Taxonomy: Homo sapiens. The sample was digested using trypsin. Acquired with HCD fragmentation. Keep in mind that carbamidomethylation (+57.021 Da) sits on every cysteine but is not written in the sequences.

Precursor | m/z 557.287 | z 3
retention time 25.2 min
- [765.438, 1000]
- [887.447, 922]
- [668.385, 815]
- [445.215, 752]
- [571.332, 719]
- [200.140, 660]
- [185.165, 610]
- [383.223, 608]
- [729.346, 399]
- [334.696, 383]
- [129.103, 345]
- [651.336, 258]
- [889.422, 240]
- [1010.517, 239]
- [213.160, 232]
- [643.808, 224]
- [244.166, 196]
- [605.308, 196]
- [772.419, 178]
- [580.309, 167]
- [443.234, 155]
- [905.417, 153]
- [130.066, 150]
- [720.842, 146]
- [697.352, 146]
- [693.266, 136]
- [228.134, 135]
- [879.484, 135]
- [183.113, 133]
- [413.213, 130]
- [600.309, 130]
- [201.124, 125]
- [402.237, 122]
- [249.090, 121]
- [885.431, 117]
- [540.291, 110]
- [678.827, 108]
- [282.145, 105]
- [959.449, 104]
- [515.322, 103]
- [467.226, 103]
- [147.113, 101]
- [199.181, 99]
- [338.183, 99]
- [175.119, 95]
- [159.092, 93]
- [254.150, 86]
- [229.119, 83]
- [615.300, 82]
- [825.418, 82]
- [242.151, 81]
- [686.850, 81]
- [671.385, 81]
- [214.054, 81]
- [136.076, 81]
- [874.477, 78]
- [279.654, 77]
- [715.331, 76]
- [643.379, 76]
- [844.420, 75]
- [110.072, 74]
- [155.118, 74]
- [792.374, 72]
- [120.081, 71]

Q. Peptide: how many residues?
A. Residues: 15.

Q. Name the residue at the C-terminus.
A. Lysine, written K.

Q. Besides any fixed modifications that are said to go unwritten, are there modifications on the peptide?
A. Yes, it carries oxidation on M4.

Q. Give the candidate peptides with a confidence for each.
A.
1) VLTM(+15.99)SGWNPPPGNRK | very high, 99%

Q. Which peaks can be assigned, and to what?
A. 765.438 y7 | 668.385 y6 | 571.332 y5 | 185.165 a2 | 383.223 y7++ | 729.346 y13++ | 334.696 y6++ | 129.103 y1-H2O | 213.160 b2 | 443.234 b4-H2O | 905.417 b8 | 720.842 y13-NH3++ | 697.352 y13-CH4SO++ | 879.484 y8 | 249.090 int. TM(+15.99) | 678.827 y12++ | 147.113 y1 | 159.092 imm. W

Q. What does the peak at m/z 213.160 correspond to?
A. The ion b2 accounts for m/z 213.160: the first 2 residues (VL), charge 1+.

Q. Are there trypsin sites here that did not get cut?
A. Missed after R14; count 1.